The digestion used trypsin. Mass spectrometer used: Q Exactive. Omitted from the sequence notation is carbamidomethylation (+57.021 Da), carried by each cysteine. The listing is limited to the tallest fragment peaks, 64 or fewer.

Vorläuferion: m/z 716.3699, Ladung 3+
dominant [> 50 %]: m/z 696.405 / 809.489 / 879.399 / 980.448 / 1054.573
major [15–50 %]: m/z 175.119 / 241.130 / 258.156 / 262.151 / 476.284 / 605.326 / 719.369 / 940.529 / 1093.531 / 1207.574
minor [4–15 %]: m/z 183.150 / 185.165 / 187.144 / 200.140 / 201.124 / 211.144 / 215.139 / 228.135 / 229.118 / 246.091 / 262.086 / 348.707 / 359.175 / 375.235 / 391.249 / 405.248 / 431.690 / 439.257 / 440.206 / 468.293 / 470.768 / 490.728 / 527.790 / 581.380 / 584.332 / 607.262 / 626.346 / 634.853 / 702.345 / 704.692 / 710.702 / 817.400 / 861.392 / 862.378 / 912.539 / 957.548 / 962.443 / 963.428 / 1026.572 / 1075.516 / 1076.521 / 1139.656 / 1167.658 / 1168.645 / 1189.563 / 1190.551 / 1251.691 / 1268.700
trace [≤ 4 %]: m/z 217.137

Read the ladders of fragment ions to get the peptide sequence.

Precursor m/z 716.3699, charge 3+, neutral mass 2146.088 Da.

y fragments, read from the C-terminus, starting with one water and one proton (19.018):
y1 175.119: +156.101 = R
y2 262.151: +87.032 = S
y3 375.235: +113.084 = L/I
y4 476.284: +101.049 = T
y5 605.326: +129.042 = E
y6 719.369: +114.043 = N
y7 879.399: +160.030 = C(+57.02)
y8 980.448: +101.049 = T
y9 1093.531: +113.083 = L/I
y10 1207.574: +114.043 = N
From: last y ion; to: whole peptide (MH+); difference: 939.52 = a gap, not read here

With a proton (1.007) as the starting point, the b ladder from the N-terminus reads:
b2 258.156: +257.149 = a gap (could be E + K, or R + T, in either order)
b4 468.293: +210.137 = a gap (could be L/I + P, in either order)
b5 581.380: +113.087 = L/I
b6 696.405: +115.025 = D
b7 809.489: +113.084 = L/I
b8 940.529: +131.040 = M
b9 1054.573: +114.044 = N
b10 1167.658: +113.085 = L/I
b11 1268.700: +101.042 = T

So far the sequence reads [257.149][210.137]LDLMNLTCNETLSR, with masses in place of the unread parts. Read L as L or I.

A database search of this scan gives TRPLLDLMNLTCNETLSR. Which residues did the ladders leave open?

257.149 = TR (calculated 257.149)
210.137 = PL (calculated 210.137)
Calculated mass 2146.087 Da; observed 2146.088 Da.

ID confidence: firm, 99%
Matched peaks: 175.119 (y(1)); 183.150 (internal PL-CO); 187.144 (internal LT-CO); 200.140 (internal NL-CO); 201.124 (internal LS); 211.144 (internal PL); 215.139 (internal LT); 228.135 (internal NL); 229.118 (internal LD); 241.130 (b(2)-NH3); 246.091 (internal MN); 258.156 (b(2)); 262.086 (internal TC); 262.151 (y(2)); 348.707 (b(6)(2+)); 359.175 (internal LMN); 375.235 (y(3)); 405.248 (b(7)(2+)); 431.690 (y(7)-NH3(2+)); 439.257 (internal PLLD); 440.206 (y(7)(2+)); 468.293 (b(4)); 470.768 (b(8)(2+)); 476.284 (y(4)); 490.728 (y(8)(2+)); 527.790 (b(9)(2+)); 581.380 (b(5)); 584.332 (b(10)(2+)); 605.326 (y(5)); 626.346 (b(11)-NH3(2+)); 634.853 (b(11)(2+)); 696.405 (b(6)); 702.345 (y(6)-NH3); 710.702 (precursor-NH3(3+)); 719.369 (y(6)); 809.489 (b(7)); 861.392 (y(7)-H2O); 862.378 (y(7)-NH3); 879.399 (y(7)); 912.539 (a(8)); 940.529 (b(8)); 962.443 (y(8)-H2O); 963.428 (y(8)-NH3); 980.448 (y(8)); 1026.572 (a(9)); 1054.573 (b(9)); 1075.516 (y(9)-H2O); 1076.521 (y(9)-H2O+i); 1093.531 (y(9)); 1139.656 (a(10)); 1167.658 (b(10)); 1189.563 (y(10)-H2O); 1190.551 (y(10)-NH3); 1207.574 (y(10)); 1268.700 (b(11))